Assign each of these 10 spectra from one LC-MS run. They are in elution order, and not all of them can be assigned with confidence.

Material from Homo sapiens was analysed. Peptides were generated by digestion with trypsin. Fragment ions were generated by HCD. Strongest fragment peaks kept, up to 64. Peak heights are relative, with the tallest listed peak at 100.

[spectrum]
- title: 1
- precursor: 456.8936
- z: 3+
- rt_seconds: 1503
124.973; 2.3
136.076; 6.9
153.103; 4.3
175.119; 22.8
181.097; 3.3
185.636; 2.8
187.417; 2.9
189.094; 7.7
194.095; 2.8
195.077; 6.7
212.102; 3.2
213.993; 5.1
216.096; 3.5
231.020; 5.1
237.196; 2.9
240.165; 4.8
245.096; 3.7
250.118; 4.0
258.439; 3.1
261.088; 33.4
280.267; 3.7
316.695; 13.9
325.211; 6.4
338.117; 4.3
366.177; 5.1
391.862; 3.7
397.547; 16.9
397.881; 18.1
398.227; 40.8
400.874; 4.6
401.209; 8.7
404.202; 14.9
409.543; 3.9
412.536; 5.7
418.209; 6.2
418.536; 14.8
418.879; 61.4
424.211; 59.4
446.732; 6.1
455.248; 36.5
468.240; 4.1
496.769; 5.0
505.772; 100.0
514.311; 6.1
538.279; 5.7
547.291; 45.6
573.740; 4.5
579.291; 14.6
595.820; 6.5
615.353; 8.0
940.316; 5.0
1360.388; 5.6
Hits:
1. NPM[+15.9949]TNYTTVRR (99%)
Fragment annotation: 175.119 -> y1; 316.695 -> y5++; 398.227 -> y6++; 455.248 -> y7++; 505.772 -> y8++; 579.291 -> y9++; 418.879 -> y10+++; 212.102 -> b2; 514.311 -> y4-NH3; 615.353 -> y5-NH3; 446.732 -> y7-NH3++; 496.769 -> y8-H2O++; 547.291 -> y9-CH4SO++; 194.095 -> b2-H2O; 195.077 -> b2-NH3; 216.096 -> internal TN; 245.096 -> internal PM[+15.9949]; 136.076 -> immonium Y

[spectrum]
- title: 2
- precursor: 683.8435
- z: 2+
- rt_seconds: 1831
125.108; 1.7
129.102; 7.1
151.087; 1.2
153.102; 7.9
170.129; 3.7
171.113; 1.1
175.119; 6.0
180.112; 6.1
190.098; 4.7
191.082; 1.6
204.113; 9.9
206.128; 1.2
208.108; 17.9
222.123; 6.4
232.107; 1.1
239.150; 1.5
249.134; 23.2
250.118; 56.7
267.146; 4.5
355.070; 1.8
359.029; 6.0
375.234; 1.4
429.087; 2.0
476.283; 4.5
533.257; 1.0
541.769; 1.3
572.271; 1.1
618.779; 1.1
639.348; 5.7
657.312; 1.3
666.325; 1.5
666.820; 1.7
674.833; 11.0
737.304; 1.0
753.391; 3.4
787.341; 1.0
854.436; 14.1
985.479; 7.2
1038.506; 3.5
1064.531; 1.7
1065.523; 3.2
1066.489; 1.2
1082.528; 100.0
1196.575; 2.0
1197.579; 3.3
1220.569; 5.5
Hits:
1. [+42.0106]-KNPMTNYTTVR (99%)
Fragment annotation: 175.119 -> y1; 375.234 -> y3; 476.283 -> y4; 639.348 -> y5; 753.391 -> y6; 854.436 -> y7; 985.479 -> y8; 1082.528 -> y9; 541.769 -> y9++; 1196.575 -> y10; 171.113 -> b1; 533.257 -> y9-NH3++; 267.146 -> b2-H2O; 674.833 -> precursor-H2O++

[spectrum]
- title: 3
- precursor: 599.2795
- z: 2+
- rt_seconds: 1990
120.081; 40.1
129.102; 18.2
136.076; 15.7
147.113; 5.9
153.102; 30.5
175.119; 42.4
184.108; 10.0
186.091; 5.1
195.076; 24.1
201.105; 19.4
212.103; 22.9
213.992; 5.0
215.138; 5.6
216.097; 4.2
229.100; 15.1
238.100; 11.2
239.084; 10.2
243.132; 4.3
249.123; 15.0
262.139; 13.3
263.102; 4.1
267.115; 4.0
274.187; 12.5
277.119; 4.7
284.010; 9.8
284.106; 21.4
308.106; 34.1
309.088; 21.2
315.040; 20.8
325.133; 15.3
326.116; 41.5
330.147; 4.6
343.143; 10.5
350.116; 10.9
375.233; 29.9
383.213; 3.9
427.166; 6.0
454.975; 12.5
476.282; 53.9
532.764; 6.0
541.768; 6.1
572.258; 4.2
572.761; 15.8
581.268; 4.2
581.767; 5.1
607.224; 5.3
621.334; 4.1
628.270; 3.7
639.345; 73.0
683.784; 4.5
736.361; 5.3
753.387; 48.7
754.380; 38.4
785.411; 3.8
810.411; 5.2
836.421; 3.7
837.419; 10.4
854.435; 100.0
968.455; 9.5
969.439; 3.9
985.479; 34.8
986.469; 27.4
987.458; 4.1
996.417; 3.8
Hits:
1. NPMTNYTTVR with an M+1 precursor (65%)
2. N[+0.9840]PMTNYTTVR (20%)
Fragment annotation, assuming the first: 175.119 -> y1; 274.187 -> y2; 375.233 -> y3; 476.282 -> y4; 639.345 -> y5; 753.387 -> y6; 854.435 -> y7; 985.479 -> y8; 541.768 -> y9++; 212.103 -> b2; 343.143 -> b3; 621.334 -> y5-H2O; 736.361 -> y6-NH3; 836.421 -> y7-H2O; 968.455 -> y8-NH3; 532.764 -> y9-H2O++; 195.076 -> b2-NH3; 325.133 -> b3-H2O; 326.116 -> b3-NH3; 427.166 -> b4-NH3; 184.108 -> a2; 201.105 -> internal PM-CO; 216.097 -> internal TN; 229.100 -> internal PM; 330.147 -> internal PMT; 136.076 -> immonium Y; 837.419 -> y7-H2O isotope

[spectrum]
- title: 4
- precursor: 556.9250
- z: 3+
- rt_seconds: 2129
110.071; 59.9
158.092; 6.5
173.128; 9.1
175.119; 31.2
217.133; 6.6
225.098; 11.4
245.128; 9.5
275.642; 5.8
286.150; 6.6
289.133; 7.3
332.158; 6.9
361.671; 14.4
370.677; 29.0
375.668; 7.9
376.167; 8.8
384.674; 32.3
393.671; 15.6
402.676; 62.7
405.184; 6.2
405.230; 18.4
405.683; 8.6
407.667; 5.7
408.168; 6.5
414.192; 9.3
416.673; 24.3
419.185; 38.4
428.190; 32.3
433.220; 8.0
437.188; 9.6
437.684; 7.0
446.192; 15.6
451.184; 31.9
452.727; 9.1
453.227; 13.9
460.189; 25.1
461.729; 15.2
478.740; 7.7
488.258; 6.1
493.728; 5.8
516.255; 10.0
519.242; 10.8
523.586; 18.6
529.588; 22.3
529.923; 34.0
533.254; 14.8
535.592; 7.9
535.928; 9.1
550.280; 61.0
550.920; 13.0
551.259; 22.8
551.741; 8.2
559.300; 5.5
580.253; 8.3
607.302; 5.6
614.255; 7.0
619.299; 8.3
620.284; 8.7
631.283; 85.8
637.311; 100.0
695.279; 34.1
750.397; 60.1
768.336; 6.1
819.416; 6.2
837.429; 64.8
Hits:
1. REFM[+15.9949]DHSISPFMR (99%)
Fragment annotation: 175.119 -> y1; 453.227 -> y3; 550.280 -> y4; 275.642 -> y4++; 637.311 -> y5; 750.397 -> y6; 837.429 -> y7; 286.150 -> b2; 433.220 -> b3; 580.253 -> b4; 695.279 -> b5; 416.673 -> b6++; 460.189 -> b7++; 158.092 -> y1-NH3; 289.133 -> y2-NH3; 533.254 -> y4-NH3; 619.299 -> y5-H2O; 620.284 -> y5-NH3; 819.416 -> y7-H2O; 478.740 -> y8-H2O++; 516.255 -> b4-CH4SO; 631.283 -> b5-CH4SO; 768.336 -> b6-CH4SO; 407.667 -> b6-H2O++; 451.184 -> b7-H2O++; 535.592 -> precursor-CH4SO+++; 550.920 -> precursor-H2O+++; 217.133 -> internal PF-CO; 225.098 -> internal HS; 245.128 -> internal PF; 332.158 -> internal SPF; 376.167 -> internal PFM; 110.071 -> immonium H; 535.928 -> precursor-CH4SO+++ isotope; 551.259 -> precursor-H2O+++ isotope

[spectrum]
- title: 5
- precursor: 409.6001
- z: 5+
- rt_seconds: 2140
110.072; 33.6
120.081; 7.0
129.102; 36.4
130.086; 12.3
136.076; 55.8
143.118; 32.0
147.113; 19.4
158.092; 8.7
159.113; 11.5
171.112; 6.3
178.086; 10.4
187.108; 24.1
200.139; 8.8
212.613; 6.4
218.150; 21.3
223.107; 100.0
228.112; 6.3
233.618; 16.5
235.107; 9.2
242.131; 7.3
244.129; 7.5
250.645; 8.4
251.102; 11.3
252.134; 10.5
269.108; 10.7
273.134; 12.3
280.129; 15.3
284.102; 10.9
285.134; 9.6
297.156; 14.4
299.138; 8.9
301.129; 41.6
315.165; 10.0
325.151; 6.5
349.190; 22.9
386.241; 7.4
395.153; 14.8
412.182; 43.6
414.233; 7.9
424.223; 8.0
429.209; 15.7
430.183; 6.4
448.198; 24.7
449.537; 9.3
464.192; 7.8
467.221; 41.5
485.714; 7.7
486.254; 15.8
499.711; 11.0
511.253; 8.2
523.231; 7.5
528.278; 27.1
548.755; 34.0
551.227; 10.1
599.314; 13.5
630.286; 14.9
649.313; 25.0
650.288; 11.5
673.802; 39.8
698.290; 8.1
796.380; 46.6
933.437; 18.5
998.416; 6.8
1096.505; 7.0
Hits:
1. NAKDVAVSYYHFYHMAK (99%)
Fragment annotation: 147.113 -> y1; 218.150 -> y2; 349.190 -> y3; 649.313 -> y5; 796.380 -> y6; 933.437 -> y7; 467.221 -> y7++; 1096.505 -> y8; 548.755 -> y8++; 630.286 -> y9++; 673.802 -> y10++; 449.537 -> y10+++; 429.209 -> b4; 528.278 -> b5; 599.314 -> b6; 129.102 -> y1-H2O; 130.086 -> y1-NH3; 200.139 -> y2-H2O; 297.156 -> b3-NH3; 412.182 -> b4-NH3; 511.253 -> b5-NH3; 158.092 -> a2; 143.118 -> internal VA-CO; 159.113 -> internal VS-CO; 171.112 -> internal VA; 187.108 -> internal VS; 223.107 -> internal SY-CO; 244.129 -> internal KD; 251.102 -> internal SY; 269.108 -> internal HM; 273.134 -> internal YH-CO; 285.134 -> internal HF; 301.129 -> internal YH; 315.165 -> internal AKD; 414.233 -> internal AKDV; 448.198 -> internal YHF; 464.192 -> internal YYH; 551.227 -> internal SYYH; 110.072 -> immonium H; 120.081 -> immonium F; 136.076 -> immonium Y

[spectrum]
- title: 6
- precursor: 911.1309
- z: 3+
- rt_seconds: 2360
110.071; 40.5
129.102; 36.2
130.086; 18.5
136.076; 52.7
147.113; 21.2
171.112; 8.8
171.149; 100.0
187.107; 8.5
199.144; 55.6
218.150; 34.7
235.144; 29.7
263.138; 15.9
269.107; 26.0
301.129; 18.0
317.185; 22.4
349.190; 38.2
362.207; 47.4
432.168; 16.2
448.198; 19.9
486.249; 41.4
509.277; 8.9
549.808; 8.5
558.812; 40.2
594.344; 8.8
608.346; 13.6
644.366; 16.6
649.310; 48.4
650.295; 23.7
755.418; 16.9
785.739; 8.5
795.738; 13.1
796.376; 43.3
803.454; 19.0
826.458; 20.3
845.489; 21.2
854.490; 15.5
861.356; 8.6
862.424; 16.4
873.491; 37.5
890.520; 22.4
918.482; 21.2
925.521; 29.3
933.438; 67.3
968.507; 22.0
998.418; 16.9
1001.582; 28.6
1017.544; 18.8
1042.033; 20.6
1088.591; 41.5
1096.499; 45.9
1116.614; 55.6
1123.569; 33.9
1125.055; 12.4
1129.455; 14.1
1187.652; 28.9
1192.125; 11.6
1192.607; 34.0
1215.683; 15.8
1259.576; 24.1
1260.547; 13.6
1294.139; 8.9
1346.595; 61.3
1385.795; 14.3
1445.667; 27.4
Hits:
1. VVYVARNAKDVAVSYYHFYHMAK (99%)
Fragment annotation: 147.113 -> y1; 218.150 -> y2; 349.190 -> y3; 486.249 -> y4; 649.310 -> y5; 796.376 -> y6; 933.438 -> y7; 1096.499 -> y8; 1259.576 -> y9; 1346.595 -> y10; 1445.667 -> y11; 199.144 -> b2; 362.207 -> b3; 873.491 -> b8; 1001.582 -> b9; 1116.614 -> b10; 558.812 -> b10++; 1215.683 -> b11; 608.346 -> b11++; 1385.795 -> b13; 968.507 -> b17++; 1042.033 -> b18++; 1123.569 -> b19++; 129.102 -> y1-H2O; 130.086 -> y1-NH3; 549.808 -> b10-H2O++; 171.149 -> a2; 171.112 -> internal VA; 187.107 -> internal VS; 235.144 -> internal VY-CO; 263.138 -> internal VY; 269.107 -> internal HM; 301.129 -> internal YH; 432.168 -> internal YHM; 448.198 -> internal YHF; 110.071 -> immonium H; 136.076 -> immonium Y

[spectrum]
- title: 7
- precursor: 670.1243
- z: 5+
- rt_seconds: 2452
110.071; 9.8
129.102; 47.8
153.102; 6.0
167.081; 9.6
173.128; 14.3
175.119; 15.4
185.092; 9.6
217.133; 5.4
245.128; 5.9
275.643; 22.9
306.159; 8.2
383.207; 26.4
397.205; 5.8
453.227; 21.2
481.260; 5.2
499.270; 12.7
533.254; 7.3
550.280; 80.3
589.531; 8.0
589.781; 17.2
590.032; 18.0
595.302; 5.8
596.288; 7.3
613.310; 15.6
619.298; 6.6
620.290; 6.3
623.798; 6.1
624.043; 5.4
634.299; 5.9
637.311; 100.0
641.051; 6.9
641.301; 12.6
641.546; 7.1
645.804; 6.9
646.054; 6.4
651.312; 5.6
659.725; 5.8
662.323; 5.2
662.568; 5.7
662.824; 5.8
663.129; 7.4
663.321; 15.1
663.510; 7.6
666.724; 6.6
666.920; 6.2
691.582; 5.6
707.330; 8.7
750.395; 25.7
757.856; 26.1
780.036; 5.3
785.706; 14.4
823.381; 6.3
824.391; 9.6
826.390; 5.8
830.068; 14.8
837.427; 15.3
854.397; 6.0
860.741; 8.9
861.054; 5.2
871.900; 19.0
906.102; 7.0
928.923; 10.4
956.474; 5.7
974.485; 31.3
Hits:
1. EMKKNPMTNYTTVRREFMDHSISPFMR (90%)
Fragment annotation: 175.119 -> y1; 306.159 -> y2; 453.227 -> y3; 550.280 -> y4; 275.643 -> y4++; 637.311 -> y5; 750.395 -> y6; 837.427 -> y7; 974.485 -> y8; 830.068 -> y20+++; 906.102 -> y22+++; 533.254 -> y4-NH3; 620.290 -> y5-NH3; 956.474 -> y8-H2O; 499.270 -> b4-H2O; 613.310 -> b5-H2O; 666.724 -> precursor-NH3^5; 167.081 -> internal SP-H2O; 185.092 -> internal SP; 217.133 -> internal PF-CO; 245.128 -> internal PF; 110.071 -> immonium H; 666.920 -> precursor-NH3^5 isotope

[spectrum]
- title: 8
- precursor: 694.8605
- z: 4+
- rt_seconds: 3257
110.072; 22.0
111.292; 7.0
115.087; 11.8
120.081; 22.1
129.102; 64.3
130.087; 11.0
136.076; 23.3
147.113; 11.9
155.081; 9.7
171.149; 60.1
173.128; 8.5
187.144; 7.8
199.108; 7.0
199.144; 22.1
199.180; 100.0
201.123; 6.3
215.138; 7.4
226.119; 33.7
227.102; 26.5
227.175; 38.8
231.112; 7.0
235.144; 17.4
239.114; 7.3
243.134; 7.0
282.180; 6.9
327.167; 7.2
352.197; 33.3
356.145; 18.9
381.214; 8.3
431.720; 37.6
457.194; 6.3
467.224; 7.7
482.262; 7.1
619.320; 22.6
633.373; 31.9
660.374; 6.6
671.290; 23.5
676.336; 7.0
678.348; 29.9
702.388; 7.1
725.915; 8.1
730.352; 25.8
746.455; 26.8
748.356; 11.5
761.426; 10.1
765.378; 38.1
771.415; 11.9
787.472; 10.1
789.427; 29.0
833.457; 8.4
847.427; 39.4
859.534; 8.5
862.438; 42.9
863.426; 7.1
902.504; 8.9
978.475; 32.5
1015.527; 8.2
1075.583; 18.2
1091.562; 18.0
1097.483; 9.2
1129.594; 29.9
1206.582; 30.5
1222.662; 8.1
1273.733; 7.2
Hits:
1. ILEFVGRSLPEETVDLMVEHTSFK (90%)
Fragment annotation: 147.113 -> y1; 381.214 -> y3; 482.262 -> y4; 619.320 -> y5; 748.356 -> y6; 847.427 -> y7; 978.475 -> y8; 1091.562 -> y9; 1206.582 -> y10; 227.175 -> b2; 902.504 -> b8; 129.102 -> y1-H2O; 130.087 -> y1-NH3; 730.352 -> y6-H2O; 199.180 -> a2; 356.145 -> internal PEE; 457.194 -> internal PEET; 467.224 -> internal VEHT; 671.290 -> internal PEETVD; 110.072 -> immonium H; 120.081 -> immonium F

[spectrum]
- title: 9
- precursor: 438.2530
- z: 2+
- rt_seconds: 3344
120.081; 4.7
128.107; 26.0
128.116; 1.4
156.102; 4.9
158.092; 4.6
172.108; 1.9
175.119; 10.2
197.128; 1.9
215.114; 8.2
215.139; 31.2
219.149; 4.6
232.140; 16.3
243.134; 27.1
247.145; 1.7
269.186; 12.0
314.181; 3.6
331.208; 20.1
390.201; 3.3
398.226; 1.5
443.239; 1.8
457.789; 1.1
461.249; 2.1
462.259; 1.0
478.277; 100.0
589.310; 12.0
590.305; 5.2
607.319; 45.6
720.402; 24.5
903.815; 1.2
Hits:
1. [+42.0106]-ILEFVGR (99%)
Fragment annotation: 175.119 -> y1; 232.140 -> y2; 331.208 -> y3; 478.277 -> y4; 607.319 -> y5; 720.402 -> y6; 156.102 -> b1; 269.186 -> b2; 398.226 -> b3; 158.092 -> y1-NH3; 215.114 -> y2-NH3; 314.181 -> y3-NH3; 461.249 -> y4-NH3; 589.310 -> y5-H2O; 128.107 -> a1; 215.139 -> internal LE-CO; 219.149 -> internal FV-CO; 243.134 -> internal LE; 247.145 -> internal FV; 390.201 -> internal LEF; 120.081 -> immonium F

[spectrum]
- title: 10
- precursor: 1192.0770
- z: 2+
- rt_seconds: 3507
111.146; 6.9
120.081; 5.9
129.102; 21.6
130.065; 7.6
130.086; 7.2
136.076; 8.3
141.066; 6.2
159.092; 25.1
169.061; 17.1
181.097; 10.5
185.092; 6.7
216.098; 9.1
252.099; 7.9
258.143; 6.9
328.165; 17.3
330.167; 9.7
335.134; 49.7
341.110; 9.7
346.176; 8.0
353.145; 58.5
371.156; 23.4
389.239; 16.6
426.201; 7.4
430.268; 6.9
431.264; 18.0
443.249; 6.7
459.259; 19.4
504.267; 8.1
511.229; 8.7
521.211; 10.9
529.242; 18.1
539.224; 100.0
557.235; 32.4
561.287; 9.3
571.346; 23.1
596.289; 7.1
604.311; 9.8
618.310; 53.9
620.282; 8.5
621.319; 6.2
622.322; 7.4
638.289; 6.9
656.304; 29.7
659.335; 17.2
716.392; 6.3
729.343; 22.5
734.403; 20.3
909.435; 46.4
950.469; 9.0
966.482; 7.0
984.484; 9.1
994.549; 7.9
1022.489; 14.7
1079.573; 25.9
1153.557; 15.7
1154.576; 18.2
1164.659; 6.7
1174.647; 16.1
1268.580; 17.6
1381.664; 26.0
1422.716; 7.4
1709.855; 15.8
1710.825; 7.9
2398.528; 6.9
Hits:
1. [+42.0106]-SGTTWVSQILDMIYQGGDLEK (90%)
Fragment annotation: 389.239 -> y3; 504.267 -> y4; 561.287 -> y5; 618.310 -> y6; 909.435 -> y8; 1153.557 -> y10; 1268.580 -> y11; 1381.664 -> y12; 1709.855 -> y15; 129.102 -> y1-H2O; 130.086 -> y1-NH3; 258.143 -> y2-H2O; 729.343 -> y7-NH3; 169.061 -> b2-H2O; 371.156 -> b4-H2O; 557.235 -> b5-H2O; 656.304 -> b6-H2O; 984.484 -> b9-H2O; 136.076 -> immonium Y; 159.092 -> immonium W